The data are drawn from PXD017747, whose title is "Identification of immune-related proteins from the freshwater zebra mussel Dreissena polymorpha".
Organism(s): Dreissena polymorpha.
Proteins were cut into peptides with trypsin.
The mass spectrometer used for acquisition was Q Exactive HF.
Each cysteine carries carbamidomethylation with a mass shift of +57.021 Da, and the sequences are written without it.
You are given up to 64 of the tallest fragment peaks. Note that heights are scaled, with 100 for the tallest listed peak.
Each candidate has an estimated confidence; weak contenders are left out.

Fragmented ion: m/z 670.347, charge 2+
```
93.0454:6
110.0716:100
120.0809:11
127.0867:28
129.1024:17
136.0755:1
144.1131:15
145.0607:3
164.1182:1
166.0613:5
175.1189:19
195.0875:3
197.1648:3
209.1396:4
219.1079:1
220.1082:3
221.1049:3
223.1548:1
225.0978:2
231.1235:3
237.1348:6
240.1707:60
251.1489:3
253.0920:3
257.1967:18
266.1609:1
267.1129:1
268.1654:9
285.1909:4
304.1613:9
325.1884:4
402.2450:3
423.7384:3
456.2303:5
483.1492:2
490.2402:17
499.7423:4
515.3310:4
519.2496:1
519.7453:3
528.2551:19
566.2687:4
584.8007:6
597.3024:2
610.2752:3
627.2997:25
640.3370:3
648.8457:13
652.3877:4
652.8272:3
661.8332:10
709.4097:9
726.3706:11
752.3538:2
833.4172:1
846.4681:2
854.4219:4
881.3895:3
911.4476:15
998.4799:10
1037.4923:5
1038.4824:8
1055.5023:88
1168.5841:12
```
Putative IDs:
1. K[+43.0058]IGSGQVHWER, 85%
Modifications: carbamylation on K1; Chemical formula: C58H90N20O17; Calculated monoisotopic mass: 1338.6793 Da; Explained intensity: 67%
Peak identities:
* 110.07 = immonium H
* 144.11 = a1
* 145.06 = internal GS
* 175.12 = y1
* 209.14 = internal VH-28
* 237.13 = internal VH
* 257.20 = a2
* 268.17 = b2-17
* 285.19 = b2
* 304.16 = y2
* 325.19 = b3-17
* 456.23 = y7^2
* 490.24 = y3
* 499.74 = y8^2
* 519.25 = y9-18^2
* 519.75 = y9-17^2
* 528.26 = y9^2
* 584.80 = y10^2
* 597.30 = b6-17
* 610.28 = y4-17
* 627.30 = y4
* 661.83 = precursor-17^2
* 726.37 = y5
* 854.42 = y6
* 911.45 = y7
* 998.48 = y8
* 1037.49 = y9-18
* 1038.48 = y9-17
* 1055.50 = y9
* 1168.58 = y10